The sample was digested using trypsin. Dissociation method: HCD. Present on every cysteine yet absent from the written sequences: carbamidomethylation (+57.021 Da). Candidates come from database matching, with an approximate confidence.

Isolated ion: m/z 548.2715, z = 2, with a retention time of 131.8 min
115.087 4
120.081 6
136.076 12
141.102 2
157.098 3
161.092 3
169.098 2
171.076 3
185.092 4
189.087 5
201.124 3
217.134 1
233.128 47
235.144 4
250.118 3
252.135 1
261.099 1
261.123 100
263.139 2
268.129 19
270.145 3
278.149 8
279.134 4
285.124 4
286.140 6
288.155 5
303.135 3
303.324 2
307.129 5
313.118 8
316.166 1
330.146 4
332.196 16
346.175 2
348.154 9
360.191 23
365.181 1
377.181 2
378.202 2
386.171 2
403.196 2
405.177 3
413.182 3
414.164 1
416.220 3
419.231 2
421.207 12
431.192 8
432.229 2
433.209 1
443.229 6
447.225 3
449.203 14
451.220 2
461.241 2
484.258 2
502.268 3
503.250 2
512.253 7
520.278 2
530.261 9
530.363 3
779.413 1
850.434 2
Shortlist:
* M[+15.9949]LVSEIEMK: 80%
Neutral mass: 1094.528 Da
What each peak is:
115.087 4 unassigned
120.081 6 unassigned
136.076 12 unassigned
141.102 2 unassigned
157.098 3 unassigned
161.092 3 unassigned
169.098 2 unassigned
171.076 3 unassigned
185.092 4 unassigned
189.087 5 unassigned
201.124 3 unassigned
217.134 1 unassigned
233.128 47 a2+
235.144 4 unassigned
250.118 3 unassigned
252.135 1 unassigned
261.099 1 unassigned
261.123 100 b2+
263.139 2 unassigned
268.129 19 unassigned
270.145 3 unassigned
278.149 8 y2+
279.134 4 unassigned
285.124 4 unassigned
286.140 6 unassigned
288.155 5 unassigned
303.135 3 unassigned
303.324 2 unassigned
307.129 5 unassigned
313.118 8 unassigned
316.166 1 unassigned
330.146 4 unassigned
332.196 16 a3+
346.175 2 unassigned
348.154 9 unassigned
360.191 23 b3+
365.181 1 unassigned
377.181 2 unassigned
378.202 2 unassigned
386.171 2 unassigned
403.196 2 unassigned
405.177 3 unassigned
413.182 3 unassigned
414.164 1 unassigned
416.220 3 unassigned
419.231 2 unassigned
421.207 12 unassigned
431.192 8 unassigned
432.229 2 unassigned
433.209 1 unassigned
443.229 6 unassigned
447.225 3 b4+
449.203 14 unassigned
451.220 2 unassigned
461.241 2 unassigned
484.258 2 unassigned
502.268 3 y4-H2O+
503.250 2 y4-NH3+
512.253 7 unassigned
520.278 2 y4+
530.261 9 unassigned
530.363 3 unassigned
779.413 1 unassigned
850.434 2 unassigned